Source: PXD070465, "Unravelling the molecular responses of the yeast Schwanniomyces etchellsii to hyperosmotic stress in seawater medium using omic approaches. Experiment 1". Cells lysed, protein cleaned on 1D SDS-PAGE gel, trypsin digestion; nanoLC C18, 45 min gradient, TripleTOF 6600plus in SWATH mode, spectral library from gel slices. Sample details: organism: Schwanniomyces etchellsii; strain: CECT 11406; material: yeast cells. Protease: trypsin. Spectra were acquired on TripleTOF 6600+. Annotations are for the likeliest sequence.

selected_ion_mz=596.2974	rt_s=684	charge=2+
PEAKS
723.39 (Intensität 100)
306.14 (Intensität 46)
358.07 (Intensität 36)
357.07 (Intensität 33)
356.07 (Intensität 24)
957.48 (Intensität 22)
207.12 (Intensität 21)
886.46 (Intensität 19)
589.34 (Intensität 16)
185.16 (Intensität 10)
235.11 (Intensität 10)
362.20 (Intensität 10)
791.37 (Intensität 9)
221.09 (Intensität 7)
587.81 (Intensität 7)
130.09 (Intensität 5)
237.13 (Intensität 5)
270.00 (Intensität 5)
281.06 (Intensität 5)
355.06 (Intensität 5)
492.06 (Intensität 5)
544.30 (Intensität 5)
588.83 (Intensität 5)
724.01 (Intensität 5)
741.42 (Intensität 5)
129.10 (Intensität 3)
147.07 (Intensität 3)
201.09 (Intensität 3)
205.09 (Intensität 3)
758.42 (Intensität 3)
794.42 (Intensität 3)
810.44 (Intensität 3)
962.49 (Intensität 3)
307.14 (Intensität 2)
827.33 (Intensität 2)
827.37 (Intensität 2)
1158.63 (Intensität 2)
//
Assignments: 723.39: y6, 362.20: y6^2+, 886.46: y7 +Y, 957.48: y8 +A, 235.11: b2 +SF, 306.14: b3 +A, 207.12: a2
Assignment: SFAYPTVHNR
Probability: 90%
Modified residues: none
Precursor mass error: -2.5 ppm
Matched intensity: 50%
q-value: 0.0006
Residues whose order the peaks leave open: S1-F2, P5-R10